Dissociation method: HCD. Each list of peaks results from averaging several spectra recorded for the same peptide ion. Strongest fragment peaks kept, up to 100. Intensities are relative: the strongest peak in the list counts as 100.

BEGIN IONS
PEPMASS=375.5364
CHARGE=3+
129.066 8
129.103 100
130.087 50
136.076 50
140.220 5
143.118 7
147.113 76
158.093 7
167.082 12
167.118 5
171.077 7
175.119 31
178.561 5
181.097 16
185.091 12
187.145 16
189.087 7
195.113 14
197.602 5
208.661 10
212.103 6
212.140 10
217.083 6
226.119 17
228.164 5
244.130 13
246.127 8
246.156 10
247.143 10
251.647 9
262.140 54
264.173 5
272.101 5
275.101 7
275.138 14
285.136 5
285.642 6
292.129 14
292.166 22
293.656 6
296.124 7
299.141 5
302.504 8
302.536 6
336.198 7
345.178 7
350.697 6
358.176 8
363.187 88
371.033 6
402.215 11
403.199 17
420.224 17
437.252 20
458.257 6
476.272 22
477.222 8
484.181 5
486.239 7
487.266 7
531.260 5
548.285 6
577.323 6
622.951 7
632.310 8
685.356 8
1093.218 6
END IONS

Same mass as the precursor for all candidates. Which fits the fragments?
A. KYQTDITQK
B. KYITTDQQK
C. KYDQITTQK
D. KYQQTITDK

KYQQTITDK, labeled D. Compare the matched b and y ions: 3 for A, 2 for B, 2 for C and 8 for D.

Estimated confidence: almost certain
Annotation: 129.103 y_1-H2O+; 130.087 y_1-NH3+; 136.076 immonium Y; 147.113 y_1+; 189.087 internal-TD-CO; 217.083 internal-TD; 244.130 y_2-H2O+; 262.140 y_2+; 264.173 a_2+; 275.138 b_2-NH3+; 292.129 internal-YQ; 292.166 b_2+; 345.178 y_3-H2O+; 358.176 internal-QQT; 363.187 y_3+; 402.215 b_3-H2O+; 403.199 b_3-NH3+; 420.224 b_3+; 458.257 y_4-H2O+; 476.272 y_4+; 531.260 b_4-NH3+; 548.285 b_4+; 577.323 y_5+; 632.310 b_5-NH3+